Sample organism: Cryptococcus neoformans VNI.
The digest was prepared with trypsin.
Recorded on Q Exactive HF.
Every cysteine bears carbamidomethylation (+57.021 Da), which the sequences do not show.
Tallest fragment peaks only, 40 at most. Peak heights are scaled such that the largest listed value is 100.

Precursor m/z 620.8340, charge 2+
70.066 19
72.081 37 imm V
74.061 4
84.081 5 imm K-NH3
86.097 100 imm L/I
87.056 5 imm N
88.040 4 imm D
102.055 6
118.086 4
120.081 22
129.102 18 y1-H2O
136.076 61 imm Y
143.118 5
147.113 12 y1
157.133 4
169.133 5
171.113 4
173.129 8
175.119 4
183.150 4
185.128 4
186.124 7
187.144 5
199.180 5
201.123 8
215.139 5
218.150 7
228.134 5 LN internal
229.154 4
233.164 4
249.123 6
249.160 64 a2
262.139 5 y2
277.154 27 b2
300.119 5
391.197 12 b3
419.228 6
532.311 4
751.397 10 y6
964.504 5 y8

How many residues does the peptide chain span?
Residues: 10.

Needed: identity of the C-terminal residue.
Lysine, symbol K.

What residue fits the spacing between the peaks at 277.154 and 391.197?
The gap is 114.043, which matches asparagine (N), residue mass 114.043.

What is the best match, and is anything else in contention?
{"YLNVYNVLDK": "99%"}

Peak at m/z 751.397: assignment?
The m/z 751.397 peak is y6, meaning the last 6 residues (YNVLDK), charge 1+.

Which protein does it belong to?
histidine--tRNA ligase (CNAG_01544, J9VYL9), residues 346 to 355.

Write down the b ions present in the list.
b2 and b3.